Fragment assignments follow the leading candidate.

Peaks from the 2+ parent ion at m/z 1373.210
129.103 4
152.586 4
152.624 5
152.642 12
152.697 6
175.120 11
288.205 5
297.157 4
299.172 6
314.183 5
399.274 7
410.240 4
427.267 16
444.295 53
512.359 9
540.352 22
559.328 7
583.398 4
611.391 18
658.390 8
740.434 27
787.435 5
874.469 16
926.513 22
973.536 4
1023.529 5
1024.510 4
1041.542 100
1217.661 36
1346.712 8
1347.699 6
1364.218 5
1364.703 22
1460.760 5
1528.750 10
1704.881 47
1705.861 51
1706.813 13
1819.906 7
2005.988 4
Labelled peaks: b9 at 1041.542 | y4 at 444.295 | y15 at 1704.881 | y11 at 1217.661 | b7 at 740.434 | b5 at 540.352 | b8 at 926.513 | parent-NH3²⁺ at 1364.703 | b6 at 611.391 | y8 at 874.469 | b4 at 427.267 | y1 at 175.120 | b13 at 1528.750 | a5 at 512.359 | y12 at 1346.712 | y6 at 658.390 | y16 at 1819.906 | a4 at 399.274 | y5 at 559.328 | int. GQI at 299.172 | b3 at 314.183 | y7 at 787.435 | y13 at 1460.760 | y2 at 288.205 | b9-H2O at 1023.529 | b9-NH3 at 1024.510 | a6 at 583.398 | y9 at 973.536 | b4-NH3 at 410.240 | b3-NH3 at 297.157 | y17 at 2005.988
Match: KGQILAEWDPFNEPFVSEVDGVIR (prob. 99%)
PTMs: none; Elemental formula: C126H189N31O38; Calculated mass: 2744.3810 Da; Share of listed intensity explained: 83%; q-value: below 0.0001; Precursor neutral mass: 2744.405 Da; Order not shown by the fragments: K1-Q3, P10-F11, P14-F15, G21-V22

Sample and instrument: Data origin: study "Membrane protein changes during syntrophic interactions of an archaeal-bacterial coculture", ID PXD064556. Species in the dataset: Nitratidesulfovibrio vulgaris str. Hildenborough and Methanococcus maripaludis S2. The peptides come from proteins digested with trypsin. Peptides were fragmented with HCD and the spectra were recorded on Orbitrap Exploris 480.